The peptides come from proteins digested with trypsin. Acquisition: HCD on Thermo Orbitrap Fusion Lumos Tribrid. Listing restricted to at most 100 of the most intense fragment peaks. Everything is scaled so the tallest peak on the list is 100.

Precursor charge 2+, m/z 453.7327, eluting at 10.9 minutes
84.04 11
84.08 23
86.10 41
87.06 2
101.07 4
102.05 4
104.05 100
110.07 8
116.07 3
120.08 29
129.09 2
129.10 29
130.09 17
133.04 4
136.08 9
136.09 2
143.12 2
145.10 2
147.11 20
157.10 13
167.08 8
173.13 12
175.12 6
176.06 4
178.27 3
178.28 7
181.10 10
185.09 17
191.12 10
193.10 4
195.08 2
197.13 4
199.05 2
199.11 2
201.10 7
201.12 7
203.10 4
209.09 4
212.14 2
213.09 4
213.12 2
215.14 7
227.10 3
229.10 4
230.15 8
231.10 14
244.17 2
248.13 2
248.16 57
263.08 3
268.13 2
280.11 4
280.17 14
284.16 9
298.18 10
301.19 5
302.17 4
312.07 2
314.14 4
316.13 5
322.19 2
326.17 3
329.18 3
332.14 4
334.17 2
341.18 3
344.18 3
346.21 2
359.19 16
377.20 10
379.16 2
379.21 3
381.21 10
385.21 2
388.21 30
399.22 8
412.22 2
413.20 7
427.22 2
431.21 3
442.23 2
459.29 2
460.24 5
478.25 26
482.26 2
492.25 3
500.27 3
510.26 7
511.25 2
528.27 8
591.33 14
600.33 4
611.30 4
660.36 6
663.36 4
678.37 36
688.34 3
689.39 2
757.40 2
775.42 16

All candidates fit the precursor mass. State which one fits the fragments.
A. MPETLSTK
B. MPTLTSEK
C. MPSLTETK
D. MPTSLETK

MPSLTETK (C). How many b and y ions does each candidate match? 6 for A, 5 for B, 10 for C and 7 for D.

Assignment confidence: high, 99%
Ions assigned: 84.04 (Imm-E-18), 84.08 (Imm-K-17), 86.10 (Imm-L/I), 102.05 (Imm-E), 104.05 (Imm-M), 129.10 (y1-18), 130.09 (y1-17), 147.11 (y1), 157.10 (PS-28 internal), 167.08 (PS-18 internal), 173.13 (SL-28 internal), 185.09 (PS internal), 197.13 (LT-18 internal), 201.10 (a2), 201.12 (SL internal), 203.10 (TE-28 internal), 213.09 (TE-18 internal), 215.14 (LT internal), 229.10 (b2), 230.15 (y2-18), 231.10 (TE internal), 248.16 (y2), 280.17 (PSL-18 internal), 284.16 (SLT-18 internal), 298.18 (PSL internal), 302.17 (SLT internal), 314.14 (TET-18 internal), 316.13 (b3), 326.17 (LTE-18 internal), 332.14 (TET internal), 344.18 (LTE internal), 359.19 (y3-18), 377.20 (y3), 379.21 (y7-18^2), 388.21 (y7^2), 399.22 (PSLT internal), 431.21 (SLTE internal), 460.24 (y4-18), 478.25 (y4), 528.27 (PSLTE internal), 591.33 (y5), 660.36 (y6-18), 678.37 (y6), 757.40 (y7-18), 775.42 (y7)